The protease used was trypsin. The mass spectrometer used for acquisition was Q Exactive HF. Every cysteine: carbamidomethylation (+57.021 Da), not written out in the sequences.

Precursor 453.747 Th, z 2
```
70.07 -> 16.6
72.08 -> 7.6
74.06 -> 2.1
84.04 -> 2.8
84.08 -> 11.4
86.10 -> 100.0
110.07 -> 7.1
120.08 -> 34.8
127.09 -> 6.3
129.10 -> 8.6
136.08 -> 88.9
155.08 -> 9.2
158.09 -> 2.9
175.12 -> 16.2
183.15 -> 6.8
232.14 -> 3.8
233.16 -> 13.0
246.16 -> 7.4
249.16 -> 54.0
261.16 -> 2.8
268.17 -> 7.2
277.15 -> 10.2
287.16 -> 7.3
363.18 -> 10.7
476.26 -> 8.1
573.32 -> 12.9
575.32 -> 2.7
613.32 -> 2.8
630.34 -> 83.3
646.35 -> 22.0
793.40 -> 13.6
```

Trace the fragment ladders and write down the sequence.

The 2+ precursor ion, m/z 453.747, has neutral mass 905.479 Da.

y series from the C-terminal end, starting value H2O + H+ (19.018):
y1 175.12: +156.10 = R
y2 232.14: +57.02 = G
y3 363.18: +131.04 = M
y4 476.26: +113.08 = L/I
y5 573.32: +97.06 = P
y6 630.34: +57.02 = G
y7 793.40: +163.06 = Y
Last y -> MH+ (whole peptide): 113.09 = L/I

Match = LYGPIMGR, mass (calc.) = 905.479 Da. The steps do not tell L from I, so the letters chosen there are not shown by the ladders.

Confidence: 0.99
Marked peaks:
mz,ion
175.12,y1 +R
232.14,y2 +G
363.18,y3 +M
476.26,y4 +I
573.32,y5 +P
287.16,y5 2+
630.34,y6 +G
793.40,y7 +Y
277.15,b2 +LY
158.09,y1-NH3
613.32,y6-NH3
249.16,a2
127.09,internal-GP-CO
155.08,internal-GP
268.17,internal-GPI
70.07,immonium P
86.10,immonium L/I
136.08,immonium Y